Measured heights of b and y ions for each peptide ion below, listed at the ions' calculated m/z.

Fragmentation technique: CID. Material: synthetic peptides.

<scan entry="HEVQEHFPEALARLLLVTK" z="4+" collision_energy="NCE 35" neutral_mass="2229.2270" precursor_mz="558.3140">
<moz>248.160 267.109 347.229 366.585 380.672 421.795 441.950 454.206 457.313 460.313 463.558 490.973 494.236 513.855 515.592 536.659 549.374 567.254 573.397 590.981 602.773 613.895 622.360 623.278 628.676 655.382 659.315 661.699 662.422 686.481 694.833 695.381 698.397 735.956 760.337 772.884 804.485 829.426 842.582 869.007 885.968 907.406 913.619 942.510 992.044 1026.703</moz>
<relInt>30 50 20 200 390 10 80 240 20 30 20 70 50 190 60 70 310 30 20 50 20 30 20 110 80 100 10 60 1000 20 30 60 130 240 90 20 30 10 30 20 30 40 110 80 30 30</relInt>
<ion>"y2" "b2" "y3" "y10^3" "b6^2" "y7^2" "y12^3" "b7^2" "y8^2" "y4" "b12^3" "y13^3" "b4" "y9^2" "b13^3" "y14^3" "y10^2" "b9^2" "y5" "b15^3" "b10^2" "y11^2" "y16^3" "b5" "b16^3" "y17^3" "b11^2" "b17^3" "y12^2" "y6" "b12^2" "b18^3" "y18^3" "y13^2" "b6" "b13^2" "y14^2" "b14^2" "y7" "y15^2" "b15^2" "b7" "y8" "b16^2" "b17^2" "y9"</ion>
</scan>

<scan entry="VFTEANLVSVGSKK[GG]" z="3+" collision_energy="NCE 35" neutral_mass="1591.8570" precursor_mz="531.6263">
<moz>247.144 261.156 267.156 316.690 348.192 360.206 389.251 409.740 466.282 476.283 477.234 523.304 533.304 548.271 623.344 632.373 662.314 666.862 673.867 719.405 747.402 775.398 818.473 874.467 961.499</moz>
<relInt>190 120 10 70 30 280 100 60 40 170 60 130 110 10 100 140 50 30 1000 560 170 160 30 50 20</relInt>
<ion>"b2" "y1" "y4^2" "y5^2" "b3" "y6^2" "y2" "y7^2" "y8^2" "y3" "b4" "y9^2" "y4" "b5" "y11^2" "y5" "b6" "b13^2" "y12^2" "y6" "y13^2" "b7" "y7" "b8" "b9"</ion>
</scan>

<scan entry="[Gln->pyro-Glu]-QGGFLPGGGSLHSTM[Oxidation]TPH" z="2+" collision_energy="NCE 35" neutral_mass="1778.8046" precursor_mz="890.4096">
<moz>253.130 354.177 373.151 486.235 501.213 570.759 599.269 602.260 640.309 647.796 689.292 704.338 777.872 806.383 826.351 841.384 939.435 1026.467 1083.489 1091.527 1140.510 1178.559 1197.532 1279.607 1294.584 1426.642 1527.690</moz>
<relInt>20 20 140 70 10 20 20 30 10 1000 110 70 10 20 130 20 40 30 30 100 50 30 50 20 500 40 100</relInt>
<ion>"y2" "y3" "b4" "b5" "y4" "y11^2" "y12^2" "y5" "b7" "y13^2" "y6" "y14^2" "y15^2" "y16^2" "y7" "b10" "y8" "y9" "y10" "b12" "y11" "b13" "y12" "b14" "y13" "b15" "b16"</ion>
</scan>

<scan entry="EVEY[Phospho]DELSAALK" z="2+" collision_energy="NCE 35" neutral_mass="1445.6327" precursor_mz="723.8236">
<moz>229.118 260.197 331.234 358.161 402.271 489.303 601.191 602.387 609.768 659.302 716.217 731.430 845.260 846.457 958.344 1045.376 1089.486 1116.413 1187.450 1218.529 1300.534</moz>
<relInt>20 90 110 20 140 530 370 230 1000 50 10 70 20 220 50 20 210 30 30 90 40</relInt>
<ion>"b2" "y2" "y3" "b3" "y4" "y5" "b4" "y6" "y10^2" "y11^2" "b5" "y7" "b6" "y8" "b7" "b8" "y9" "b9" "b10" "y10" "b11"</ion>
</scan>

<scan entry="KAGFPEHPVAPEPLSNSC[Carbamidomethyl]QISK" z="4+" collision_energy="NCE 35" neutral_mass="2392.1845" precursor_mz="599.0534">
<moz>234.145 347.229 361.679 384.195 404.229 418.700 420.884 453.235 462.216 475.287 482.256 490.930 517.775 518.758 519.940 566.301 567.285 586.965 588.630 630.822 631.806 635.318 640.309 663.995 679.349 680.332 682.995 713.018 715.851 720.690 722.350 732.025 735.891 749.700 755.704 765.385 767.383 779.407 813.911 836.393 879.944 923.425 963.505 1023.989</moz>
<relInt>60 30 10 20 10 60 60 480 140 30 40 270 100 20 130 60 150 430 70 1000 200 140 30 20 200 40 70 40 20 320 130 50 550 250 30 20 60 140 30 160 20 180 10 40</relInt>
<ion>"y2" "y3" "y6^2" "b7^2" "b4" "y7^2" "b12^3" "b13^3" "y8^2" "y4" "b9^2" "b14^3" "b10^2" "y9^2" "b15^3" "b11^2" "y10^2" "b17^3" "y16^3" "b12^2" "y11^2" "y5" "b18^3" "y18^3" "b13^2" "y12^2" "b19^3" "y19^3" "y13^2" "b20^3" "y6" "y20^3" "b14^2" "b21^3" "y21^3" "y14^2" "b7" "b15^2" "y15^2" "y7" "b17^2" "y8" "b9" "b19^2"</ion>
</scan>

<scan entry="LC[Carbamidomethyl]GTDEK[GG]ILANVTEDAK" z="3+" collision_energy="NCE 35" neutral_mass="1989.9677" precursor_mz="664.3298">
<moz>218.150 274.122 331.143 331.671 333.177 388.693 424.211 432.191 459.703 462.219 480.753 516.245 537.295 547.218 563.267 572.787 608.306 658.364 676.261 714.861 722.886 765.385 776.378 780.399 829.906 830.923 847.416 859.434 887.420 918.399 922.938 939.449 960.500 1031.483 1073.584 1144.567 1215.604</moz>
<relInt>70 150 20 20 60 30 20 30 30 120 120 120 50 100 730 190 230 30 120 150 60 90 610 100 30 120 750 1000 150 100 40 270 400 160 60 50 20</relInt>
<ion>"y2" "b2" "b3" "y6^2" "y3" "y7^2" "y8^2" "b4" "b7^2" "y4" "y9^2" "b8^2" "y10^2" "b5" "y5" "b9^2" "b10^2" "y11^2" "b6" "b12^2" "y12^2" "b13^2" "y7" "y13^2" "b14^2" "y14^2" "y8" "y15^2" "b15^2" "b7" "b16^2" "y16^2" "y9" "b8" "y10" "b9" "b10"</ion>
</scan>

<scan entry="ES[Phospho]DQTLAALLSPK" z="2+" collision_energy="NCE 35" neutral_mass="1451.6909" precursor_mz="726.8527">
<moz>244.166 297.048 314.705 331.198 350.224 406.766 412.075 444.282 457.289 521.319 540.134 557.366 578.832 628.403 641.181 662.331 699.440 754.266 812.524 825.303 896.340 913.572 1009.424 1041.630 1122.508 1156.657 1209.540 1306.593</moz>
<relInt>130 10 10 490 10 40 20 160 110 80 60 390 50 530 120 120 1000 10 180 60 70 140 10 30 50 20 130 10</relInt>
<ion>"y2" "b2" "y6^2" "y3" "y7^2" "y8^2" "b3" "y4" "y9^2" "y10^2" "b4" "y5" "y11^2" "y6" "b5" "y12^2" "y7" "b6" "y8" "b7" "b8" "y9" "b9" "y10" "b10" "y11" "b11" "b12"</ion>
</scan>

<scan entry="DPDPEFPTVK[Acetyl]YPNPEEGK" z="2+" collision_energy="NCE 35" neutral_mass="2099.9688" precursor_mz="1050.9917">
<moz>328.114 333.177 554.209 559.272 601.806 673.315 701.278 770.368 774.391 798.330 820.386 884.907 887.438 899.378 933.431 944.952 977.939 993.478 998.447 1103.537 1168.552 1202.605 1303.653 1331.615 1400.706 1428.668 1542.711 1547.774 1639.764 1768.807 1773.869 1897.849 1954.870</moz>
<relInt>20 10 70 140 10 90 360 420 70 30 20 20 610 40 420 100 20 70 210 380 250 70 60 260 1000 20 90 160 10 30 30 20 20</relInt>
<ion>"b3" "y3" "b5" "y5" "y10^2" "y6" "b6" "y7" "y13^2" "b7" "b14^2" "b15^2" "y15^2" "b8" "y8" "y16^2" "b17^2" "y17^2" "b9" "y9" "b10" "y10" "y11" "b11" "y12" "b12" "b13" "y13" "b14" "b15" "y15" "b16" "b17"</ion>
</scan>

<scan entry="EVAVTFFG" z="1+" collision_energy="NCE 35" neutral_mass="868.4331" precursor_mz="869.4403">
<moz>300.155 370.176 399.224 471.224 500.271 570.292 641.329 647.340 794.408</moz>
<relInt>10 10 30 110 100 70 80 650 1000</relInt>
<ion>"b3" "y3" "b4" "y4" "b5" "y5" "y6" "b6" "b7"</ion>
</scan>

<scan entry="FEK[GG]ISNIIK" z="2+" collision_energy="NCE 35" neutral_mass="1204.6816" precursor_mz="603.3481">
<moz>260.197 277.118 373.281 417.211 465.293 473.753 487.324 519.256 529.814 574.356 632.340 687.440 719.372 833.415 929.578 946.499 1058.620 1059.583</moz>
<relInt>120 140 60 30 710 20 150 540 100 1000 310 920 70 40 570 170 20 250</relInt>
<ion>"y2" "b2" "y3" "b6^2" "y7^2" "b7^2" "y4" "b3" "y8^2" "y5" "b4" "y6" "b5" "b6" "y7" "b7" "y8" "b8"</ion>
</scan>

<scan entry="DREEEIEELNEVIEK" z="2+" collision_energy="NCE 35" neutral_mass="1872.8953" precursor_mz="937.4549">
<moz>276.155 389.239 401.178 488.308 515.720 530.221 572.262 617.350 629.283 659.263 693.805 731.393 743.339 772.347 799.881 844.477 864.402 879.941 901.390 973.520 1030.432 1102.563 1143.516 1215.647 1257.559 1344.689 1386.602 1473.732 1485.670 1598.754 1602.775 1727.797</moz>
<relInt>30 120 10 100 20 70 30 30 40 150 340 80 50 170 10 120 20 1000 240 100 260 100 240 110 120 70 350 20 410 320 30 190</relInt>
<ion>"y2" "y3" "b3" "y4" "b8^2" "b4" "b9^2" "y5" "b10^2" "b5" "b11^2" "y6" "b12^2" "b6" "b13^2" "y7" "b14^2" "y14^2" "b7" "y8" "b8" "y9" "b9" "y10" "b10" "y11" "b11" "y12" "b12" "b13" "y13" "b14"</ion>
</scan>

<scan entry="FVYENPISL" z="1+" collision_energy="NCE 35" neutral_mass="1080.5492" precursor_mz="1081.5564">
<moz>410.207 429.271 539.250 543.314 653.293 672.356 750.346 835.420 863.430 934.488 950.462</moz>
<relInt>50 540 90 260 790 100 200 600 930 30 1000</relInt>
<ion>"b3" "y4" "b4" "y5" "b5" "y6" "b6" "y7" "b7" "y8" "b8"</ion>
</scan>

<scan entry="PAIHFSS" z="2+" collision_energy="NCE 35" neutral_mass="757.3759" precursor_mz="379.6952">
<moz>169.097 193.082 282.181 283.658 327.174 340.150 419.240 477.209 566.309 590.293 653.341 661.330</moz>
<relInt>70 120 20 200 1000 70 280 30 200 110 50 80</relInt>
<ion>"b2" "y2" "b3" "b5^2" "b6^2" "y3" "b4" "y4" "b5" "y5" "b6" "y6"</ion>
</scan>